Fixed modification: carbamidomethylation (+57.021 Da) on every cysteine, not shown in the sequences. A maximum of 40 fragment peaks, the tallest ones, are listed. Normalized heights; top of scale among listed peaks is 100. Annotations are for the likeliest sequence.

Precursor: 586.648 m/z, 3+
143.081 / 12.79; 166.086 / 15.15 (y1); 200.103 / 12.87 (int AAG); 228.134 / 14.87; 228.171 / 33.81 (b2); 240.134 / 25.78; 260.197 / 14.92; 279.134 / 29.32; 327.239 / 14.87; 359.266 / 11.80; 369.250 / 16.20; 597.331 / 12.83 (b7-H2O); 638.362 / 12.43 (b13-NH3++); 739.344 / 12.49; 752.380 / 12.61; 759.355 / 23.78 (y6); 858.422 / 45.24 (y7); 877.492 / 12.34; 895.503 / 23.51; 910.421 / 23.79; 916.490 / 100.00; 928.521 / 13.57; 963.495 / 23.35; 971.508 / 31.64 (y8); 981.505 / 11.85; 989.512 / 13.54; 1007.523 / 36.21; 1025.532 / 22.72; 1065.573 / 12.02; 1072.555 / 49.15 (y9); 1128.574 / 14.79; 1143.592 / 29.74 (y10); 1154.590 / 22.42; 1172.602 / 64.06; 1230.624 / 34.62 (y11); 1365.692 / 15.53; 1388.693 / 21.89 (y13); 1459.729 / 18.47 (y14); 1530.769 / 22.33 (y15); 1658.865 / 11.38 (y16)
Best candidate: VKAAGTSATIVRHQGDF [0.99]
Mods: none
Monoisotopic mass: 1756.9220 Da
Intensity explained: 39%
Source protein: Large ribosomal subunit protein uL2 C-terminal domain-containing protein (mrpl-2, O45110)
Position in protein: 189-205
Species: Caenorhabditis elegans
Residues the ladder does not order: G5-T6, R12-D16

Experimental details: Source species: Caenorhabditis elegans. The sample: strain: syp-4::ha(ie29); gfp::cosa-1(meIs8); genotype: HA-tagged SYP-4, GFP-tagged COSA-1; material: meiotic nuclei from germline; time: young adult (48 hours after L1); medium: peptone-enriched nematode growth medium with E. coli OP50; treatment: bait: anti-HA antibody (SYP-4::HA); extract: anti-HA immunoprecipitation, in-gel digestion. Peptides were produced with chymotrypsin as the protease.